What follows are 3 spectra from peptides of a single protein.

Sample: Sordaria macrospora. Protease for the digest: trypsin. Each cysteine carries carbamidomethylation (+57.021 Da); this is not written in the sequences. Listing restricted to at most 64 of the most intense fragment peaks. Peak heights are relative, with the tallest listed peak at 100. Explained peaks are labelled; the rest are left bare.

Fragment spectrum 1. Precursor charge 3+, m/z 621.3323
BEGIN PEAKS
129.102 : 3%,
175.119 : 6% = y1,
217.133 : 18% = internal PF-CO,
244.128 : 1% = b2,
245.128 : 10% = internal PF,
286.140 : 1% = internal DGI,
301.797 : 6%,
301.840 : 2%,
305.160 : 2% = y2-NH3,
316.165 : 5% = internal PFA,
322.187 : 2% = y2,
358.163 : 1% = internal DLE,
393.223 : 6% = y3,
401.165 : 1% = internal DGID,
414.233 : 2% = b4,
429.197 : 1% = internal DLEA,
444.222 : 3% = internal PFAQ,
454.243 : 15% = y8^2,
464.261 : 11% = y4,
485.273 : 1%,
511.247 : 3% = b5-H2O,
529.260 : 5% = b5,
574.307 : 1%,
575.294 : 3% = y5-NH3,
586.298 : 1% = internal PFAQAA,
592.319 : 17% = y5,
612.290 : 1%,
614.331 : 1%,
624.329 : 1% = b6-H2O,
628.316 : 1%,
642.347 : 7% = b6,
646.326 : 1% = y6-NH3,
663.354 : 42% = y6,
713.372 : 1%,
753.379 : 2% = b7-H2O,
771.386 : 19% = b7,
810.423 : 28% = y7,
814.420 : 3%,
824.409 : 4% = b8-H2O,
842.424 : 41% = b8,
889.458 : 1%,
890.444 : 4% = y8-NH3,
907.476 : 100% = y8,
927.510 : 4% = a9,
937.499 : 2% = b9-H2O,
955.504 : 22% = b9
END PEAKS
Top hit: KDGIDLEALPFAQAAFR
Confidence: confident

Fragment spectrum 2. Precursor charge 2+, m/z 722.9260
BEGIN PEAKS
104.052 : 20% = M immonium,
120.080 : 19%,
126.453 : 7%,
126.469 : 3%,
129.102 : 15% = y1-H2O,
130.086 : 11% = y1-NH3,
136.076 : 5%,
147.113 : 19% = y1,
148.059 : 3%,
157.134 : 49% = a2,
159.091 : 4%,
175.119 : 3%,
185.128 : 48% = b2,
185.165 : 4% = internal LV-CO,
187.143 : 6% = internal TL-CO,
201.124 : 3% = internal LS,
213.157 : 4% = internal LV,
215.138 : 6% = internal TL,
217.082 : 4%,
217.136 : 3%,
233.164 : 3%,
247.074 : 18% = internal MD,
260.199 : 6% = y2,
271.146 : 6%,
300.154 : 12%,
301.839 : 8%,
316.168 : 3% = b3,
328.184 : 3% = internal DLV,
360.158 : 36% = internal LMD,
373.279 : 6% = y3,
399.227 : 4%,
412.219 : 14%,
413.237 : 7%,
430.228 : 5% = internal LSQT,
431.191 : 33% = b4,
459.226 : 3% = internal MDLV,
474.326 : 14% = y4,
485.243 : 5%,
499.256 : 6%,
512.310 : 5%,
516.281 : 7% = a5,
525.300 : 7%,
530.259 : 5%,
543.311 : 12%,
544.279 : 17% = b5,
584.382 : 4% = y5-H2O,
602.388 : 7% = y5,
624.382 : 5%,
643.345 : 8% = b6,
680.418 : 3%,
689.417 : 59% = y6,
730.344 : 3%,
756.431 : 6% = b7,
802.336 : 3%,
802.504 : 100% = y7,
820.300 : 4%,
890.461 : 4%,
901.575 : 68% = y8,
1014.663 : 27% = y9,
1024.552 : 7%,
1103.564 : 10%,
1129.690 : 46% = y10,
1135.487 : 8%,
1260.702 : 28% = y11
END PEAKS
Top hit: ALMDLVLSQTLIK
Confidence: confident

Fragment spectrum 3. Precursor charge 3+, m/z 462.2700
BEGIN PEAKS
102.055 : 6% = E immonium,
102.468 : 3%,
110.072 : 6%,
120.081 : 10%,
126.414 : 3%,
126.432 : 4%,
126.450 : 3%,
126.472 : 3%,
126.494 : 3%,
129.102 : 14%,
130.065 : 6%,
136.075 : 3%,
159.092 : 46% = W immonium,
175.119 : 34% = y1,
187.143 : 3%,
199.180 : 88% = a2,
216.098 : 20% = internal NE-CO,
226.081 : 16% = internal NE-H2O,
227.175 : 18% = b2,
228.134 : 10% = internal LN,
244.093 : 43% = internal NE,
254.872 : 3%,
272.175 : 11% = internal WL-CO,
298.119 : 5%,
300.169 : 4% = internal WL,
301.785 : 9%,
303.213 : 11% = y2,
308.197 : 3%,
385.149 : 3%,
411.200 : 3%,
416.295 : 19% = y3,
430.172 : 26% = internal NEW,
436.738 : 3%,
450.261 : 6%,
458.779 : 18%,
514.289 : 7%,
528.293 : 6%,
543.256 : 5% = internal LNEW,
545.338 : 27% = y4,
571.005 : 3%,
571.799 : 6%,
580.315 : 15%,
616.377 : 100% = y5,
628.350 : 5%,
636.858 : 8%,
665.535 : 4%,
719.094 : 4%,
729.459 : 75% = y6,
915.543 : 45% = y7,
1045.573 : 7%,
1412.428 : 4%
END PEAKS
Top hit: LLNEWLAELKR
Confidence: confident

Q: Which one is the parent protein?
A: Amidohydrolase-related domain-containing protein (SMACR_02060, A0A8S8ZXH5).

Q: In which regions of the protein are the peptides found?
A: KDGIDLEALPFAQAAFR (40-56), LLNEWLAELKR (147-157), ALMDLVLSQTLIK (266-278).

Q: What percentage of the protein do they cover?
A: They cover 41 of 355 residues (12%).